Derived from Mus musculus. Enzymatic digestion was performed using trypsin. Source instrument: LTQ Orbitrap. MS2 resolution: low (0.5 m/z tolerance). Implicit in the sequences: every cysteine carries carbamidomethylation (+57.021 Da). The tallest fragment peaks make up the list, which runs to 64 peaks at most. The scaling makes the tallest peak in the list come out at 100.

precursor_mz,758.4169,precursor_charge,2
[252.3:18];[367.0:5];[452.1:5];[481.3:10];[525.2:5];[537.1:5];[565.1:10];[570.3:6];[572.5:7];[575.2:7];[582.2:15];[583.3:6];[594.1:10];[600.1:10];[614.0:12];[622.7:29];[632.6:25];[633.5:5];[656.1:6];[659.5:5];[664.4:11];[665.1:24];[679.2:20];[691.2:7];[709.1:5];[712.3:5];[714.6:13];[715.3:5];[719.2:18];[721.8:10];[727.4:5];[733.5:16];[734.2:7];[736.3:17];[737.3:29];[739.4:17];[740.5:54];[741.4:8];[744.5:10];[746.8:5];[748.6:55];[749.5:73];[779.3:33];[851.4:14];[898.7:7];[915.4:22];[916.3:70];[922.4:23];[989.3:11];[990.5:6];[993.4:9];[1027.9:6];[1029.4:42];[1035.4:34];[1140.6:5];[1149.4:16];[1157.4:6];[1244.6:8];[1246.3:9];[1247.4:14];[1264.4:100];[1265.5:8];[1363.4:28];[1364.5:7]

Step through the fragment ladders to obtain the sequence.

The precursor ion at m/z 758.4169 carries charge 2+, so its neutral mass is 1514.819 Da.

y series, C-terminal residue first, counted from water plus a proton (19.018):
y? 367.0: +348.0 = a gap of unknown composition
y? 481.3: +114.3 = N
y? 594.1: +112.8 = L/I
y? 665.1: +71.0 = A
y? 779.3: +114.2 = N
y? 916.3: +137.0 = H
y? 1029.4: +113.1 = L/I
y? 1157.4: +128.0 = K/Q
y? 1244.6: +87.2 = S
Spacing between the final y ion and MH+: 271.2 = a gap that fits D + R (order open)

Series: b; read from: N-terminus; start: a proton (1.007):
b? 600.1: +599.1 = a gap of unknown composition
b? 737.3: +137.2 = H
b? 851.4: +114.1 = N
b? 922.4: +71.0 = A
b? 1035.4: +113.0 = L/I
b? 1149.4: +114.0 = N
b? 1264.4: +115.0 = D
From the final b ion to the full peptide (MH+, water subtracted): 233.4 = a gap of unknown composition

From these steps alone: {271.2}S(K/Q)LHNALND{233.4}. Mass does not tell L from I, so L stands for either.

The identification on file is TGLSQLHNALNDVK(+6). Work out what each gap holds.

The gap of 271.2 is TGL, calculated 271.153.
The gap of 233.4 is VK(+6), calculated 233.184.
Total: 1514.815 Da calculated, 1514.819 Da from the precursor.

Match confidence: confident, 99%
Explained peaks: {"y3": 367.0, "y4": 481.3, "y10-H2O^2": 570.3, "b11^2": 575.2, "b6-H2O": 582.2, "y5": 594.1, "b6": 600.1, "y11^2": 622.7, "y6": 665.1, "y12^2": 679.2, "b7-H2O": 719.2, "b7": 737.3, "prec-H2O^2": 749.5, "y7": 779.3, "b8": 851.4, "y8": 916.3, "b9": 922.4, "y9": 1029.4, "b10": 1035.4, "y10-NH3": 1140.6, "b11": 1149.4, "y10": 1157.4, "y11": 1244.6, "b12": 1264.4, "b12 isotope": 1265.5}